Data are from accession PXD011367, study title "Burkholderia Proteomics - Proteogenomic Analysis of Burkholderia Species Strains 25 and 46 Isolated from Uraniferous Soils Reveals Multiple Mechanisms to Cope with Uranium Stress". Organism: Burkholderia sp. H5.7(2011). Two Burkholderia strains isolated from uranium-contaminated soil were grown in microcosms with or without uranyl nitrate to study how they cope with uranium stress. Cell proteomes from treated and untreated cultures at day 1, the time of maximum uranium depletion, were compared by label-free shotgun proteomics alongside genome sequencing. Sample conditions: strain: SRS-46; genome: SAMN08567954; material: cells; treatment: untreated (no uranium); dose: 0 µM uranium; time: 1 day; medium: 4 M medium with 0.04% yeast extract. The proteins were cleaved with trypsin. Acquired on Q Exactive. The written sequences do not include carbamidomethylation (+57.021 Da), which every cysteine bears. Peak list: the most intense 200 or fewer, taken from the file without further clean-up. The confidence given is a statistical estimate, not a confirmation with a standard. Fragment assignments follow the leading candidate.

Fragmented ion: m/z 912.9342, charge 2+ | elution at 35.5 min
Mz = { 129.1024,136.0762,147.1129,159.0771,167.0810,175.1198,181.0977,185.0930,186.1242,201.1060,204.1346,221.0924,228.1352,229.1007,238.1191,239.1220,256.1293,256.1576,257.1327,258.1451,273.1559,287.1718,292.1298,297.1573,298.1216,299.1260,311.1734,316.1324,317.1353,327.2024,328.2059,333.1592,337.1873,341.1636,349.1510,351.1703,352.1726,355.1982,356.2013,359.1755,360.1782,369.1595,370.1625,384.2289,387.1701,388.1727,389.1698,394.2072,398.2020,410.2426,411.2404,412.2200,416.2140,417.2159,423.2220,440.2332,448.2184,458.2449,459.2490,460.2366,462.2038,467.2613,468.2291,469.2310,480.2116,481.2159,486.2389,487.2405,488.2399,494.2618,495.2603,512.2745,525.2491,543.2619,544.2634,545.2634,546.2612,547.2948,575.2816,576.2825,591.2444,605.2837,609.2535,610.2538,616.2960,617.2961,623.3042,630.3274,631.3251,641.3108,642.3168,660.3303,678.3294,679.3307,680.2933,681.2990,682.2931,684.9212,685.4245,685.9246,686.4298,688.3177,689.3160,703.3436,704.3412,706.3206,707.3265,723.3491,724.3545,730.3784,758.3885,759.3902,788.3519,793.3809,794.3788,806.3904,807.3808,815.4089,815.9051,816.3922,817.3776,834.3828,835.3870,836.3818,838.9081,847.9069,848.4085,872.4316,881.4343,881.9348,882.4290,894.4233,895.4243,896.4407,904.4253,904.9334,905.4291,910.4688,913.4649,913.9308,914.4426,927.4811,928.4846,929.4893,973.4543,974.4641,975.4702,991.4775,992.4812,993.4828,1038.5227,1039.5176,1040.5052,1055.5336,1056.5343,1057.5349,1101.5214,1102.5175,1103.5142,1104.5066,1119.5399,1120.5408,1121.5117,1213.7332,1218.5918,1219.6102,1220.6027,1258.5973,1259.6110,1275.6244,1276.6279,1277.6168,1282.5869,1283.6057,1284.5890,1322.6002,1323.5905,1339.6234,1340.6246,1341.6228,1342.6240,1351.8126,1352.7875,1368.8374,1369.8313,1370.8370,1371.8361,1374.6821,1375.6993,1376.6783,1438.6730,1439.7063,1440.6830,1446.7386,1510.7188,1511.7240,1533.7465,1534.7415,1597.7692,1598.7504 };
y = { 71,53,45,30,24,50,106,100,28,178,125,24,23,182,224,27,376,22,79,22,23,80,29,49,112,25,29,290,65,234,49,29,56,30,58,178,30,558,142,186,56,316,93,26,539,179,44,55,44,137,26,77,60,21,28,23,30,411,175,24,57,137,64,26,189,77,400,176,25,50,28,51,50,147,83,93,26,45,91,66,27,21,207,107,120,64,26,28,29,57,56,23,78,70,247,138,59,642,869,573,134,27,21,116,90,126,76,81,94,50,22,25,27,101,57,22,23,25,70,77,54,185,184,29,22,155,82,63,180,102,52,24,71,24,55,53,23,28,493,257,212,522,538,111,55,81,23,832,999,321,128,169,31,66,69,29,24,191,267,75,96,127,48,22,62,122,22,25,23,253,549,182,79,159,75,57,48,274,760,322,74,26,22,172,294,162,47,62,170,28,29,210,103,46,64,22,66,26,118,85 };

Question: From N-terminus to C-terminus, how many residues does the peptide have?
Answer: Residue count: 17.

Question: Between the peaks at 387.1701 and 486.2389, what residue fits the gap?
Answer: The separation is 99.0688, consistent with valine (V) at residue mass 99.0684.

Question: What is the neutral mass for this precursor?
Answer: 1823.854 Da, i.e. (m/z − 1.00728) × 2.

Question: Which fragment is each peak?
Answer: 992.4812 y9 isotope; 991.4775 y9; 355.1982 int. PSAV; 387.1701 b4; 928.4846 y9-CH4SO isotope; 927.4811 y9-CH4SO; 458.2449 a5; 486.2389 b5; 256.1293 int. PSA; 993.4828 y9 2nd isotope; 369.1595 b4-H2O; 316.1324 b3; 1339.6234 y12; 1275.6244 y12-CH4SO; 680.2933 y6; 238.1191 int. PSA-H2O; 609.2535 y5; 1102.5175 y10-NH3; 480.2116 y4; 359.1755 a4; 834.3828 b8; 835.3870 b8 isotope; 229.1007 b2; 388.1727 b4 isotope; 201.1060 a2; 351.1703 y3; 487.2405 b5 isotope; 459.2490 a5 isotope; 543.2619 b6; 356.2013 int. PSAV isotope; 681.2990 y6 isotope; 1120.5408 y10 isotope; 706.3206 b7; 204.1346 y2; 616.2960 y6-CH4SO; 298.1216 b3-H2O; 929.4893 y9-CH4SO 2nd isotope; 610.2538 y5 isotope; 793.3809 y7; 1119.5399 y10; 370.1625 b4-H2O isotope; 575.2816 int. PSAVGY; 544.2634 b6 isotope; 287.1718 y3-CH4SO; 257.1327 int. PSA isotope; 678.3294 a7; 412.2200 int. PSAVG; 481.2159 y4 isotope; 707.3265 b7 isotope; 129.1024 y1-H2O; 679.3307 a7 isotope; 1056.5343 y10-CH4SO isotope; 576.2825 int. PSAVGY isotope; 1055.5336 y10-CH4SO; 317.1353 b3 isotope; 617.2961 y6-CH4SO isotope; 468.2291 b5-H2O; 416.2140 y4-CH4SO; 349.1510 int. GYQ; 794.3788 y7 isotope; 641.3108 int. PTLAEE; 462.2038 y4-H2O; 1322.6002 y12-NH3; 360.1782 a4 isotope; 904.4253 precursor-NH3²⁺; 136.0762 immonium Y; 904.9334 precursor-NH3²⁺ isotope; 512.2745 int. PTLAE; 525.2491 b6-H2O; 147.1129 y1; 352.1726 y3 isotope; 448.2184 int. VGYQ; 333.1592 y3-H2O; 1057.5349 y10-CH4SO 2nd isotope; 186.1242 y2-H2O; 591.2444 y5-H2O; 239.1220 int. PSA-H2O isotope; 688.3177 b7-H2O; 469.2310 b5-H2O isotope; 488.2399 b5 2nd isotope; 299.1260 b3-H2O isotope; 894.4233 y8; 1101.5214 y10-H2O; 905.4291 precursor-NH3²⁺ 2nd isotope; 228.1352 int. AVG; 258.1451 int. SAV; 806.3904 a8; 417.2159 y4-CH4SO isotope; 689.3160 b7-H2O isotope

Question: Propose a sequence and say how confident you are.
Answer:
* MPSAVGYQPTLAEEM[Oxidation]GK: high, 99%

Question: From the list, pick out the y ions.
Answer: y1, y2, y3, y4, y5, y6, y7, y8, y9, y10 and y12.

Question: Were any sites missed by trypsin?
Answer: The peptide contains none.

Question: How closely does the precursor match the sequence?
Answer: Computed m/z 912.9290, giving +5.7 ppm error.